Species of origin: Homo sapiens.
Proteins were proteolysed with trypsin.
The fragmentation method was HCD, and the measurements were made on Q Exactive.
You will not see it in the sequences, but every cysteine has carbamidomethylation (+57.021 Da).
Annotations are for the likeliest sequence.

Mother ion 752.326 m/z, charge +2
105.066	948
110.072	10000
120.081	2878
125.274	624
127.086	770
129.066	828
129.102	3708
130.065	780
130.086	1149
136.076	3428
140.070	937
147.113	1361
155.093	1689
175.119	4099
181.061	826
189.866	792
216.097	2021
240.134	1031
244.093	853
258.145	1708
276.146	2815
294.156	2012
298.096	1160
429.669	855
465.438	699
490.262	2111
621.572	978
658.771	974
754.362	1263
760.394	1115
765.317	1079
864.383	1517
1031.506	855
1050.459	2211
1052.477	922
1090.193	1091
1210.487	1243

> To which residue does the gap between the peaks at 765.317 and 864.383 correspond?
The residue matching the gap of 99.066 is valine (V), residue mass 99.068.

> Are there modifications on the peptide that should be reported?
None to report.

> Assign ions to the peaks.
175.119 y1 +R, 490.262 y4 +ESV, 765.317 y6 +CD, 864.383 y7 +V, 1050.459 y8 +W, 1210.487 y9 +C, 294.156 b3 +GVH, 276.146 b3-H2O, 129.102 a2, 298.096 int HC, 110.072 immonium H

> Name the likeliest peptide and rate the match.
GVHCWVCDESVR
P(correct): 0.99
Close rivals: -

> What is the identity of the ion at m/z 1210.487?
Ion: y9. m/z: 1210.487. Corresponds to the last 9 residues (CWVCDESVR), charge 1+.

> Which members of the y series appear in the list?
y1, y4, y6, y7, y8 and y9.

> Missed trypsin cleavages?
No missed sites.

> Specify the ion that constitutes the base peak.
At m/z 110.072 the ion is immonium H, which denotes the immonium ion of histidine.